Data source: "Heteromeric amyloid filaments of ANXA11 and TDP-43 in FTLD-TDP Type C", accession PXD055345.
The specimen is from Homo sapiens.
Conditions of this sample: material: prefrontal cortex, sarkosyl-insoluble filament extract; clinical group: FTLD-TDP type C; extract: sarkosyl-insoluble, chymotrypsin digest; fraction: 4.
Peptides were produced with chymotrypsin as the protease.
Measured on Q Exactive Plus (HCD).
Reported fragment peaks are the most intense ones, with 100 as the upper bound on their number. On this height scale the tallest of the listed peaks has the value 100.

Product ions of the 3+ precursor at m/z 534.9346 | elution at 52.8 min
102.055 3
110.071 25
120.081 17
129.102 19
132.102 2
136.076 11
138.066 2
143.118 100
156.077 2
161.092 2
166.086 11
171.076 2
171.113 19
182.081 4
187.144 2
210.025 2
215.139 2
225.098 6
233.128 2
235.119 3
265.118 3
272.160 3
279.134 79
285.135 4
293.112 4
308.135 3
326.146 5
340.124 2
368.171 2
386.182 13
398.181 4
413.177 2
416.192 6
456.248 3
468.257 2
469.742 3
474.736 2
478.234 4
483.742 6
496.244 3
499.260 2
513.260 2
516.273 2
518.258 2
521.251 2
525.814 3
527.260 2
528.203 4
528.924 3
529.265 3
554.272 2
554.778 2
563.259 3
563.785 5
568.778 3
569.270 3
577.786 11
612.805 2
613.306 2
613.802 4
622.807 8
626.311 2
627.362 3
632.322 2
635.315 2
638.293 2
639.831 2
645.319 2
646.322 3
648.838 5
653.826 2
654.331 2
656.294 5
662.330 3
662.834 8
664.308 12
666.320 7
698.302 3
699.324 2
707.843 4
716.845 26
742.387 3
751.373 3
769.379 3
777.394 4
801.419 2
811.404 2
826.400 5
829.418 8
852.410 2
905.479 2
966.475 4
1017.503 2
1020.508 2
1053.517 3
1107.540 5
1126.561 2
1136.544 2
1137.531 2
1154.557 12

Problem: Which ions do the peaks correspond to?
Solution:
182.081,y1
279.134,y2
416.192,y3
563.259,y4
664.308,y5
777.394,y6
905.479,y7
1020.508,y8
1107.540,y9
554.272,y9^2
622.807,y10^2
666.320,y11^2
716.845,y12^2
171.113,b2
272.160,b3
496.244,b5
698.302,b7
826.400,b8
662.834,b12^2
398.181,y3-H2O
613.802,y10-H2O^2
707.843,y12-H2O^2
478.234,b5-H2O
653.826,b12-H2O^2
143.118,a2
468.257,a5
528.924,precursor-H2O^3
529.265,precursor-NH3^3
187.144,int(IT-CO)
215.139,int(IT)
225.098,int(SH)
235.119,int(HP)
285.135,int(FH)
308.135,int(TSH-H2O)
326.146,int(TSH)
340.124,int(HSD)
368.171,int(TFH-H2O)
386.182,int(TFH)
413.177,int(TSHS)
110.071,immonium H
120.081,immonium F
136.076,immonium Y
554.778,y9^2 M+1
654.331,b12-H2O^2 M+1

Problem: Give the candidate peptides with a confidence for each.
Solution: GITSHSDKITFHPY
Certainty: almost certain